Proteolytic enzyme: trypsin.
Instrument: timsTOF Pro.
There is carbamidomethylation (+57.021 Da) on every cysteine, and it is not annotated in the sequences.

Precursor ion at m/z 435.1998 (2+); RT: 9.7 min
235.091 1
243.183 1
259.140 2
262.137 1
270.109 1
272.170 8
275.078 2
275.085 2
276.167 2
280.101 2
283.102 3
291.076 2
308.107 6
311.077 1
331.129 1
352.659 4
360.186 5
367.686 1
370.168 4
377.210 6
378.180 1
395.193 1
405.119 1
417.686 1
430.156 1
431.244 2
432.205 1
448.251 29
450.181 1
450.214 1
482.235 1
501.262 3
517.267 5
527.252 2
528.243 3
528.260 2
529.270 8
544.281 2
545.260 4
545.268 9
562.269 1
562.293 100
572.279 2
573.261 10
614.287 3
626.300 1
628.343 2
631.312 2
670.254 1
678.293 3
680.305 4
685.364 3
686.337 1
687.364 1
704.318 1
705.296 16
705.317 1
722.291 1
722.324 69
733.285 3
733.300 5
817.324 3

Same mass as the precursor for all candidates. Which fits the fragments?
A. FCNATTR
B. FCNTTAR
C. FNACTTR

Pick A, FCNATTR. Matching b and y ions: 6 for A, 4 for B and 3 for C.

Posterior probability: 99%
Fragment assignments: y2-NH3 259.14, int. CN 275.08, y2 276.17, b2 308.11, y6-H2O(2+) 352.66, y3-NH3 360.19, y3 377.21, b3-NH3 405.12, y4 448.25, y5-H2O 544.28, y5-NH3 545.27, y5 562.29, y6-H2O 704.32, y6-NH3 705.30, y6 722.32